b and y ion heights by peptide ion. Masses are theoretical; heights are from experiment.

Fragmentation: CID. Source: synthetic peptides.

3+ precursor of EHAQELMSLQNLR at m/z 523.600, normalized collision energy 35
175.119 13 y1
265.656 6 y4^2
267.109 9 b2
288.203 17 y2
298.127 4 b5^2
322.198 25 y5^2
338.146 10 b3
354.669 14 b6^2
365.714 44 y6^2
402.246 59 y3
420.189 61 b7^2
431.234 95 y7^2
463.705 63 b8^2
466.204 22 b4
487.776 20 y8^2
520.247 1 b9^2
530.305 100 y4
552.298 6 y9^2
584.277 52 b10^2
595.247 18 b5
616.327 17 y10^2
641.298 36 b11^2
643.389 62 y5
697.840 42 b12^2
708.331 29 b6
720.375 11 y12^2
730.421 62 y6
839.372 22 b7
861.461 24 y7
926.404 16 b8
974.545 1 y8
1039.488 3 b9
1281.589 1 b11

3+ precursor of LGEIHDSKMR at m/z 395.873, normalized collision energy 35
171.113 3 b2
175.119 1 y1
217.631 1 y3^2
261.147 23 y4^2
275.653 1 b5^2
300.155 2 b3
306.159 4 y2
318.660 2 y5^2
333.166 3 b6^2
376.682 1 b7^2
387.190 8 y6^2
413.239 1 b4
434.254 1 y3
440.730 1 b8^2
443.732 9 y7^2
506.250 1 b9^2
508.253 15 y8^2
521.286 2 y4
536.764 100 y9^2
550.298 1 b5
636.313 1 y5
665.325 8 b6
752.357 1 b7
773.372 1 y6
880.452 1 b8

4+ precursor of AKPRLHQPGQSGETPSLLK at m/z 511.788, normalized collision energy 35
147.113 1 y1
187.144 1 y3^2
189.464 1 b5^3
200.139 5 b2
227.150 1 b4^2
230.660 1 y4^2
235.150 1 b6^3
260.197 2 y2
277.836 1 b7^3
279.186 13 y5^2
297.192 1 b3
310.187 1 b8^3
329.195 1 b9^3
329.710 15 y6^2
352.222 2 b6^2
371.881 25 b10^3
373.281 1 y3
394.232 1 y7^2
400.891 24 b11^3
416.251 12 b7^2
419.899 25 b12^3
422.742 1 y8^2
460.313 4 y4
462.913 76 b13^3
464.777 2 b8^2
466.258 9 y9^2
493.288 14 b9^2
493.591 14 y14^3
496.595 100 b14^3
528.946 1 b15^3
531.286 1 y15^3
557.317 74 b10^2
557.366 74 y5
558.798 16 y11^2
566.377 2 b5
583.320 2 y16^3
600.833 15 b11^2
607.325 2 y12^2
615.671 10 y17^3
629.344 12 b12^2
633.346 12 b18^3
658.369 29 y18^3
658.413 29 y6
671.354 1 y13^2
693.865 32 b13^2
703.436 3 b6
739.884 1 y14^2
744.389 14 b14^2
787.456 9 y7
796.426 1 y15^2
831.495 1 b7
836.432 1 b16^2
844.477 4 y8
892.974 1 b17^2
931.509 3 y9
949.516 1 b18^2
985.569 1 b9
1059.568 1 y10
1116.589 1 y11

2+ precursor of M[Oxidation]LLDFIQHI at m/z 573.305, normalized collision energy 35
261.127 46 b2
269.161 14 y2
329.190 1 y5^2
374.211 55 b3
397.219 12 y3
443.245 3 y7^2
489.238 20 b4
499.787 2 y8^2
507.758 41 b8^2
510.303 33 y4
636.306 14 b5
657.372 31 y5
749.390 12 b6
772.399 100 y6
877.449 8 b7
885.483 93 y7
998.567 4 y8
1014.508 2 b8

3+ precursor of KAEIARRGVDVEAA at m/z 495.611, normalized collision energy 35
161.092 10 y2
200.139 1 b2
290.135 1 y3
329.182 1 b3
335.206 1 b6^2
389.203 7 y4
413.256 1 b7^2
442.266 19 b4
486.765 1 y9^2
504.230 1 y5
522.283 1 y10^2
548.815 56 b10^2
578.825 7 y11^2
643.347 20 y12^2
660.320 1 y7
662.870 100 b12^2
678.865 97 y13^2
698.389 88 b13^2
825.505 1 b7